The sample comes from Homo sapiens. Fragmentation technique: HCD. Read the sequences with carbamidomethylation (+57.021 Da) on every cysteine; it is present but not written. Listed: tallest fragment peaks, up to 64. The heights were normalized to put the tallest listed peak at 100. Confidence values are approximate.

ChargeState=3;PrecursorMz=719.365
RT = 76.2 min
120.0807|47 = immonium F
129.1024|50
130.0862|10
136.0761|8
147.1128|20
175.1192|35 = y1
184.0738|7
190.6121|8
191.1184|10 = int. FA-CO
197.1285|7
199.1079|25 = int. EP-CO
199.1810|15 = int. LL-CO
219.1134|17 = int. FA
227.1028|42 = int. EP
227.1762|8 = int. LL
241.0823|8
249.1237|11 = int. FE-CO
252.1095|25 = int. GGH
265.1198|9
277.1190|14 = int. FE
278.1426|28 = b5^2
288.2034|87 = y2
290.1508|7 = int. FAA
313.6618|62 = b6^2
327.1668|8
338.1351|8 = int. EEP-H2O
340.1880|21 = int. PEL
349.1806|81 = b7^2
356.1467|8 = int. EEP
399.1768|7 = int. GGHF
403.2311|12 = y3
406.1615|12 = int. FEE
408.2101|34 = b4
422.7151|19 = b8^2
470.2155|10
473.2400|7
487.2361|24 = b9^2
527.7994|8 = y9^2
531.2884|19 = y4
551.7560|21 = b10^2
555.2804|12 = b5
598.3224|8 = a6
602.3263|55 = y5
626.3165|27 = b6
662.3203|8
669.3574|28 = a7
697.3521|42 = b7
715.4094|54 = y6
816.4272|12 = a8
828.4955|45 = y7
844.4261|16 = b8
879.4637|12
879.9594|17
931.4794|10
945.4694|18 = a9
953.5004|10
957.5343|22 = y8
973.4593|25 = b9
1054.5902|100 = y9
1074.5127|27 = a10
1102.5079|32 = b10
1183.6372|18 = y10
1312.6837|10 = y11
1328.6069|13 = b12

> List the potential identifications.
RGGHFAAFEEPELLAQDIR (confidence 0.99)

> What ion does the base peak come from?
Assignment for m/z 1054.5902: y9, i.e. the last 9 residues (PELLAQDIR), charge 1+.

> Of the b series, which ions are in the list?
b4, b5, b6, b7, b8, b9, b10 and b12.

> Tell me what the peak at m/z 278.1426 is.
The annotation at m/z 278.1426 is b5^2, which stands for the first 5 residues (RGGHF), charge 2+.